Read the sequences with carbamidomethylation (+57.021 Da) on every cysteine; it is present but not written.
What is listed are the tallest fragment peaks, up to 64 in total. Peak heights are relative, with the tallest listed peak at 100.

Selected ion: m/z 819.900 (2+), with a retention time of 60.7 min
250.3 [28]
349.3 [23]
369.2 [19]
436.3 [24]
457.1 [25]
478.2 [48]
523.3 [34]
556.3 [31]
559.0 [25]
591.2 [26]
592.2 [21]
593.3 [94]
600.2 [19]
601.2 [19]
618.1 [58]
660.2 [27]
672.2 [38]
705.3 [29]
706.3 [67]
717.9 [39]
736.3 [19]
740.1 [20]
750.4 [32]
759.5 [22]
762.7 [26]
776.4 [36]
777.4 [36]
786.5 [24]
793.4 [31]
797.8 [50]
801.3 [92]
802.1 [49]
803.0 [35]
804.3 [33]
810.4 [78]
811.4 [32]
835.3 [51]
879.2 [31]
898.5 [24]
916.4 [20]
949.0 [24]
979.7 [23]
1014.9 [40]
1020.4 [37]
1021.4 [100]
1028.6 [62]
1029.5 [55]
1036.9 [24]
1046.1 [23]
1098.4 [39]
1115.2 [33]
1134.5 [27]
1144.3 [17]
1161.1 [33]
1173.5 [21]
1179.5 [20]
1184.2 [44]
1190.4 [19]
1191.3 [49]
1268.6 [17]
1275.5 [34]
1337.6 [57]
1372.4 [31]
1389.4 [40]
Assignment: GFNEGLWEIDNNPK[Label:13C(6)]
Confidence in the match: near certain
Alternatives: none close
PTMs: a heavy SILAC label on K14
Chemical formula: C67[13C]6H105N19O24
Calculated mass: 1637.7781 Da
Share of listed intensity explained: 33%
Bond coverage: 10 of 13
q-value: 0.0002
From protein: PC4 and SFRS1-interacting protein (Psip1, Q99JF8)
Protein positions: 76-89
Organism: Mus musculus
Observed mass: 1637.785 Da
Order not shown by the fragments: G1-F2, N3-E4, P13-K14
Peak annotations: 250.3 = y(2)+; 478.2 = y(4)+; 593.3 = y(5)+; 706.3 = y(6)+; 835.3 = y(7)+; 1021.4 = y(8)+; 1134.5 = y(9)+; 1191.3 = y(10)+; 717.9 = y(12)++; 618.1 = b(6)+; 804.3 = b(7)+; 1275.5 = b(11)+; 1389.4 = b(12)+; 1173.5 = y(10)-H2O+; 600.2 = b(6)-H2O+; 786.5 = b(7)-H2O+; 916.4 = b(8)-NH3+; 1144.3 = b(10)-NH3+

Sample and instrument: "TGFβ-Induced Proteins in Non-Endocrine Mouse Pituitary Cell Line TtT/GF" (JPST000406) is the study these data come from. Organism(s): Mus musculus. Recorded for this sample: strain: TtT/GF; material: cultured cells; silac mix: vehicle (light) and SB431542 TGFβ receptor I inhibitor (heavy); fraction: fraction 2. The peptides come from proteins digested with trypsin. Instrument = LTQ Orbitrap. The fragment scans are low resolution (about ±0.5 m/z).